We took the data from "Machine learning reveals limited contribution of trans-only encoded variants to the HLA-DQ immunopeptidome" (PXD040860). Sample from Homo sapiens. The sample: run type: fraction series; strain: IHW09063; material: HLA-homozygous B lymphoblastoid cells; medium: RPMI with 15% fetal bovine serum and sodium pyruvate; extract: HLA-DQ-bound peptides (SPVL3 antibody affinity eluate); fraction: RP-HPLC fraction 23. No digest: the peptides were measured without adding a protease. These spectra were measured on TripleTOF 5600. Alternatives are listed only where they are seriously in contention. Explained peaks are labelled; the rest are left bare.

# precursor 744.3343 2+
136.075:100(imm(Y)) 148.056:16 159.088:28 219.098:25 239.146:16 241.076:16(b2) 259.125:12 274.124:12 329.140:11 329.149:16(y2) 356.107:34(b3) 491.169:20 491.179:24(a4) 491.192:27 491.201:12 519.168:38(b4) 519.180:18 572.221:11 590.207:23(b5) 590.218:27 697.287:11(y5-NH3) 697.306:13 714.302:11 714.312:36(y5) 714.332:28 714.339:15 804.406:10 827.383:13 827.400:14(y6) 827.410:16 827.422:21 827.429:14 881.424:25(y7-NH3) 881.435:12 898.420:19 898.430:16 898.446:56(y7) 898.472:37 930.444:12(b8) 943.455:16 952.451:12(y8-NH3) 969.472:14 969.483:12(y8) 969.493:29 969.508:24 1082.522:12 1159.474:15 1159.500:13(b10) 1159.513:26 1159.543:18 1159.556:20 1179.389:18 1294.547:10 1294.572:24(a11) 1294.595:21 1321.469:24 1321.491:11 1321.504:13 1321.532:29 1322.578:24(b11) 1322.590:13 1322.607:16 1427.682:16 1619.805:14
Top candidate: (-17.03)-QEDYAAIRDNYF
Conf.: 99%
Runners-up: none
Modifications: cyclisation to pyroglutamate on the N-terminus; Precursor error: +11.8 ppm; Neutral mass: 1486.654 Da; Residues the ladder does not order: Q1-E2, D9-N10